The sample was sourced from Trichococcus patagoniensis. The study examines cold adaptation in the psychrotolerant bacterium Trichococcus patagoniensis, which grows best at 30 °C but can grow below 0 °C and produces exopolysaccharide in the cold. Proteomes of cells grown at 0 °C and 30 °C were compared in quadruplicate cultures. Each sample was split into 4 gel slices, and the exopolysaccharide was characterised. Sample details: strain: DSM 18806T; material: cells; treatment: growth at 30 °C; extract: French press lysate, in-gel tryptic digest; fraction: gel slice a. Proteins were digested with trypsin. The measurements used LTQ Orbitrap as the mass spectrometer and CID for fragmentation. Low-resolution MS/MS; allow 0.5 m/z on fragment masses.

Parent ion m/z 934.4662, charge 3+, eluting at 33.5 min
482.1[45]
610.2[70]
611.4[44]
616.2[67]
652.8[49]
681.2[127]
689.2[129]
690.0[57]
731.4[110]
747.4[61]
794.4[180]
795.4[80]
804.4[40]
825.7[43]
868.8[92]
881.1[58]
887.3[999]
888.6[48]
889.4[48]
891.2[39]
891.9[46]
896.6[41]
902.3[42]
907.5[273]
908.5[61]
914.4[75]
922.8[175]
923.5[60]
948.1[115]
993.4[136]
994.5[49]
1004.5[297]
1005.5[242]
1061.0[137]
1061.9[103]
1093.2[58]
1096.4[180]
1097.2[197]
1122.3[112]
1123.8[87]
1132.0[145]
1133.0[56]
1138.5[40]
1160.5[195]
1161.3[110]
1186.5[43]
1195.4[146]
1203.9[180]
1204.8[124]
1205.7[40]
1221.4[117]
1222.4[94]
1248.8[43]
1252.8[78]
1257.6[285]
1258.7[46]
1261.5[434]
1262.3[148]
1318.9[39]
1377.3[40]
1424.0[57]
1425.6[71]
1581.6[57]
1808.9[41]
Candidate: AAHDSGAALLC[Carbamidomethyl]QNDGVVEYVDAKEIR
Certainty: 90%
Modifications: carbamidomethylation on C11
Formula: C118H189N35O42S
Calculated monoisotopic mass: 2800.3450 Da
Precursor error: +11.3 ppm
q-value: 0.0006
Source protein: DNA-directed RNA polymerase subunit beta (rpoB, A0A2T5IJE2)
Species: Trichococcus patagoniensis
Precursor neutral mass: 2800.377 Da
Assignments: b5 482.1, b7 610.2, y5 616.2, b8 681.2, y12²⁺ 689.2, y6 731.4, b9 794.4, b9+i 795.4, y24³⁺ 887.3, b10-H2O 889.4, b10 907.5, b10+i 908.5, y16²⁺ 948.1, y8 993.4, y8+i 994.5, y17²⁺ 1004.5, y18²⁺ 1061.0, y19²⁺ 1096.4, y9 1122.3, y20²⁺ 1132.0, y21²⁺ 1160.5, b12 1195.4, y22²⁺ 1203.9, y10 1221.4, y10+i 1222.4, b24²⁺ 1257.6, y23²⁺ 1261.5, b18 1808.9